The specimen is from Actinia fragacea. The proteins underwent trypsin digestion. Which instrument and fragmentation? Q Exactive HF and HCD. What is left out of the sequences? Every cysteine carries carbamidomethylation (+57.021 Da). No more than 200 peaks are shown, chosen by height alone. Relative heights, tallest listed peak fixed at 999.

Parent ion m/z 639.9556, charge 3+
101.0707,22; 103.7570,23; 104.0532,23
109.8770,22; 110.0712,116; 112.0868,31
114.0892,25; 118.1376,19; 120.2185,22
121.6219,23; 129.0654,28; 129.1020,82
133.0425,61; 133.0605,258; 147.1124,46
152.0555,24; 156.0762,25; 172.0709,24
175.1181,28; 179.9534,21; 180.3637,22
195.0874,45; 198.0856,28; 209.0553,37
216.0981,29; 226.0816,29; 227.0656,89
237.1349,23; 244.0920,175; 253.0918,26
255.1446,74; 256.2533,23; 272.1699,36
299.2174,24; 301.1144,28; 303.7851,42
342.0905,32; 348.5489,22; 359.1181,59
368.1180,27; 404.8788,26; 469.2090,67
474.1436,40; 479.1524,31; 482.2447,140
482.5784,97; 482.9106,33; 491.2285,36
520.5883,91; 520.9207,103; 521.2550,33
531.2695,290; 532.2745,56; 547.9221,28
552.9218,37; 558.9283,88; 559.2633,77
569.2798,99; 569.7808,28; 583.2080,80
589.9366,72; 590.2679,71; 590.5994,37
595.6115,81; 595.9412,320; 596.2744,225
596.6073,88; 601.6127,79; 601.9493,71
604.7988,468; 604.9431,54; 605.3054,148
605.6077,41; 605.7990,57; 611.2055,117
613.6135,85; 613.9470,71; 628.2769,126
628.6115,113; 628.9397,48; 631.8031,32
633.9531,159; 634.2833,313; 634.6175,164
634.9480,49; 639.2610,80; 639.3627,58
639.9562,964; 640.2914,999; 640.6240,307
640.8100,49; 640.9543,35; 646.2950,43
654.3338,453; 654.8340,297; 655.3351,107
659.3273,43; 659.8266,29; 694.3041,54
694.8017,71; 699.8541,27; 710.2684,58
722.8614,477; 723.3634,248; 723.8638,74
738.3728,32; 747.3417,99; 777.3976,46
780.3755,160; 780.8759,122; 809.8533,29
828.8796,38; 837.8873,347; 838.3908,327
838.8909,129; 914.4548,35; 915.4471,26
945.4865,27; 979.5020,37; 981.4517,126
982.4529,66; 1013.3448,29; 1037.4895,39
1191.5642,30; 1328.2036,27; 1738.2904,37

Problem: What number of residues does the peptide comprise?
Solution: The peptide is 16 residues long.

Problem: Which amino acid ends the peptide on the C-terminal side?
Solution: R (arginine).

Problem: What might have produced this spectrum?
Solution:
* DQDDHVARPHTDVCPR, 99%

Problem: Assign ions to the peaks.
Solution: [(101.0707, "imm. Q"), (110.0712, "imm. H"), (112.0868, "imm. R-NH3"), (133.0425, "imm. C(cam)"), (175.1181, "y1"), (216.0981, "a2"), (226.0816, "b2-H2O"), (227.0656, "b2-NH3"), (237.1349, "int. HV"), (244.0920, "b2"), (253.0918, "int. DH"), (255.1446, "y2-NH3"), (272.1699, "y2"), (342.0905, "b3-NH3"), (359.1181, "b3"), (368.1180, "int. DDH"), (469.2090, "b8++"), (474.1436, "b4"), (491.2285, "y8++"), (520.5883, "y13+++"), (520.9207, "y13+++ M+1"), (521.2550, "y13+++ M+2"), (531.2695, "y4"), (532.2745, "y4 M+1"), (558.9283, "y14+++"), (559.2633, "y14+++ M+1"), (569.2798, "y9++"), (569.7808, "y9++ M+1"), (583.2080, "a5"), (601.6127, "y15+++"), (601.9493, "y15+++ M+1"), (604.7988, "y10++"), (605.3054, "y10++ M+1"), (611.2055, "b5"), (633.9531, "parent-H2O+++"), (634.2833, "parent-NH3+++"), (634.6175, "parent-NH3+++ M+1"), (634.9480, "parent-NH3+++ M+2"), (639.9562, "parent+++"), (640.2914, "parent+++ M+1"), (640.6240, "parent+++ M+2"), (640.9543, "parent+++ M+3"), (646.2950, "y5"), (654.3338, "y11++"), (654.8340, "y11++ M+1"), (655.3351, "y11++ M+2"), (694.3041, "b12++"), (694.8017, "b12++ M+1"), (710.2684, "b6"), (722.8614, "y12++"), (723.3634, "y12++ M+1"), (723.8638, "y12++ M+2"), (747.3417, "y6"), (780.3755, "y13++"), (780.8759, "y13++ M+1"), (828.8796, "y14-H2O++"), (837.8873, "y14++"), (838.3908, "y14++ M+1"), (838.8909, "y14++ M+2"), (981.4517, "y8"), (982.4529, "y8 M+1"), (1191.5642, "y10-NH3")]